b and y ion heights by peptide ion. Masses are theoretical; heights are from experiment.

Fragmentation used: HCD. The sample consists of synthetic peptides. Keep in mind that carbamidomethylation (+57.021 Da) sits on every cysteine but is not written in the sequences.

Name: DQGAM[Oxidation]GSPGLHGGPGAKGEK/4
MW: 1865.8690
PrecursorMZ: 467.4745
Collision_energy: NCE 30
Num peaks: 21
147.113 17 y(1)
244.093 34 b(2)
301.114 12 b(3)
313.167 9 y(10)+++
333.177 10 y(3)
372.151 5 b(4)
400.717 11 y(9)++
402.219 44 y(13)+++
431.230 5 y(14)+++
469.246 21 y(10)++
499.249 20 y(16)+++
522.928 4 y(17)+++
554.299 11 y(12)++
602.825 100 y(13)++
646.341 11 y(14)++
674.852 58 y(15)++
743.405 7 y(8)
748.370 16 y(16)++
800.426 14 y(9)
937.485 7 y(10)
1204.643 5 y(13)

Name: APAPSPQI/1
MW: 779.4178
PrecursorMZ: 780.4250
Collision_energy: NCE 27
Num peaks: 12
169.097 4 b(2)
240.134 5 b(3)
260.160 2 y(2)
337.187 5 b(4)
357.213 96 y(3)
424.219 25 b(5)
444.245 8 y(4)
521.272 2 b(6)
541.298 100 y(5)
612.335 17 y(6)
649.330 12 b(7)
709.388 11 y(7)

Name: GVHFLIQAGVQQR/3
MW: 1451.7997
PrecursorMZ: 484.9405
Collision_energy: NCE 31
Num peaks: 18
157.097 9 b(2)
175.119 28 y(1)
294.156 13 b(3)
303.178 12 y(2)
398.229 8 b(7)++
431.236 62 y(3)
433.748 8 b(8)++
441.224 25 b(4)
530.305 22 y(4)
554.309 68 b(5)
587.326 93 y(5)
639.851 8 b(12)++
658.363 100 y(6)
667.393 36 b(6)
786.422 16 y(7)
795.451 12 b(7)
866.488 6 b(8)
923.510 7 b(9)

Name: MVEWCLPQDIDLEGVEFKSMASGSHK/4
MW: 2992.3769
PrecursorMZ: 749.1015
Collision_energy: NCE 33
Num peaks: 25
147.113 44 y(1)
231.116 54 b(2)
284.172 16 y(2)
360.159 50 b(3)
428.225 16 y(4)
515.257 35 y(5)
540.269 32 y(10)++
546.238 22 b(4)
586.294 33 y(6)
682.835 75 y(13)++
706.269 35 b(5)
725.684 58 y(20)+++
747.356 57 y(14)++
763.379 22 y(21)+++
803.898 54 y(15)++
804.367 100 y(8)
819.353 51 b(6)
861.412 97 y(16)++
917.954 32 y(17)++
932.462 40 y(9)
975.467 67 y(18)++
1039.497 28 y(19)++
1079.530 47 y(10)
1088.023 56 y(20)++
1208.573 24 y(11)

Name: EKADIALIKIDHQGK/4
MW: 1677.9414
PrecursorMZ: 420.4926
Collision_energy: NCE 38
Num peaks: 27
147.113 45 y(1)
204.134 59 y(2)
222.608 3 b(4)++
235.130 8 y(4)++
258.145 26 b(2)
279.150 2 b(5)++
292.643 3 y(5)++
313.519 2 y(8)+++
328.203 2 b(9)+++
329.182 24 b(3)
332.193 63 y(3)
349.185 11 y(6)++
413.233 89 y(7)++
444.209 52 b(4)
469.252 95 y(4)
469.775 25 y(8)++
517.307 3 y(14)+++
526.317 13 y(9)++
557.293 14 b(5)
561.835 12 y(10)++
584.279 75 y(5)
628.330 10 b(6)
697.363 100 y(6)
741.414 2 b(7)
825.458 64 y(7)
938.542 15 y(8)
1051.626 3 y(9)